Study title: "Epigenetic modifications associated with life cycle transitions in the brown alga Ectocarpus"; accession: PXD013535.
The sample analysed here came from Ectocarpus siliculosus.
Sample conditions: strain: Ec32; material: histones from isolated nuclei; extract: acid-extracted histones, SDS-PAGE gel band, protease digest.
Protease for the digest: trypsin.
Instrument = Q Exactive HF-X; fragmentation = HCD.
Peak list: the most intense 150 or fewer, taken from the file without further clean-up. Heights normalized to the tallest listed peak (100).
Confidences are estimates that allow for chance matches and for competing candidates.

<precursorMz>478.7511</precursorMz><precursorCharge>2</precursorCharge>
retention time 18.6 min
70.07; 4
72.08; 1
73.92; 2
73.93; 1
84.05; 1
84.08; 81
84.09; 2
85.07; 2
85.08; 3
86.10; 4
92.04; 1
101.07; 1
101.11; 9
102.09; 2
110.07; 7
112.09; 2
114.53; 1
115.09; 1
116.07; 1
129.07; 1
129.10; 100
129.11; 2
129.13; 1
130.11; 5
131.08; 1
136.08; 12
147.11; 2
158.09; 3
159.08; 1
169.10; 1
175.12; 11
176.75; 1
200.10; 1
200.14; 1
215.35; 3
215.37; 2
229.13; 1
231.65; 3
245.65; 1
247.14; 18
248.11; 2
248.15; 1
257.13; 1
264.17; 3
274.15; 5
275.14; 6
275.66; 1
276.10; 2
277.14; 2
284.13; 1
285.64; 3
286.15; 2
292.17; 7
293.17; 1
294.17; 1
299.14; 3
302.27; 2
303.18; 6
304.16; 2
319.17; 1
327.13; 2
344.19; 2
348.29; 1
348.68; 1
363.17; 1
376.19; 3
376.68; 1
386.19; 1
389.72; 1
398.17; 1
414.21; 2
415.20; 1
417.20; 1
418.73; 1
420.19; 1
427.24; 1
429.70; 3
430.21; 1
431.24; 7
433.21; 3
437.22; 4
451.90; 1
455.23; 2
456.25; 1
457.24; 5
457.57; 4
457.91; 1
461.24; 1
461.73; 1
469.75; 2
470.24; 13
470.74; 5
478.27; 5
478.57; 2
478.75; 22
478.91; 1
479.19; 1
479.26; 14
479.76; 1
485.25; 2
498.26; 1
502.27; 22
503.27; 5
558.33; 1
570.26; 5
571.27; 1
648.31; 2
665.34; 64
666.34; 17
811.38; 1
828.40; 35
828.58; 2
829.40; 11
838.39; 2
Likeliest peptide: KYYAQGAR, 99%
Elemental formula: C43H65N13O12
Calculated mass: 955.4876 Da
Mass error: +0.1 ppm
Explained intensity: 62%
Bonds covered: 6 of 7
From protein: Fructose-bisphosphate aldolase (FBA1, D7FNZ9)
Position in protein: 171-178
Observed mass: 955.488 Da
Matched peaks:
immonium Q-NH3 84.05
immonium K-NH3 84.08
immonium K-NH3 M+1 85.08
immonium Q 101.07
a1 101.11
immonium R-NH3 112.09
internal GA 129.07
immonium Y 136.08
y1-NH3 158.09
y1 175.12
internal AQ 200.10
y2-NH3 229.13
internal AQG 257.13
a2 264.17
b2-H2O 274.15
b2-NH3 275.14
y3-NH3 286.15
b2 292.17
b2 M+1 293.17
internal YY-CO 299.14
y3 303.18
internal YY 327.13
internal YAQ 363.17
internal YYA 398.17
y4-NH3 414.21
a3 427.24
y4 431.24
b3-H2O 437.22
b3 455.23
precursor-H2O++ 469.75
precursor-NH3++ 470.24
precursor-NH3++ M+1 470.74
precursor++ 478.75
precursor++ M+1 479.26
precursor++ M+2 479.76
y5-NH3 485.25
y5 502.27
y5 M+1 503.27
y6-NH3 648.31
y6 665.34
y6 M+1 666.34
y7-NH3 811.38
y7 828.40
y7 M+1 829.40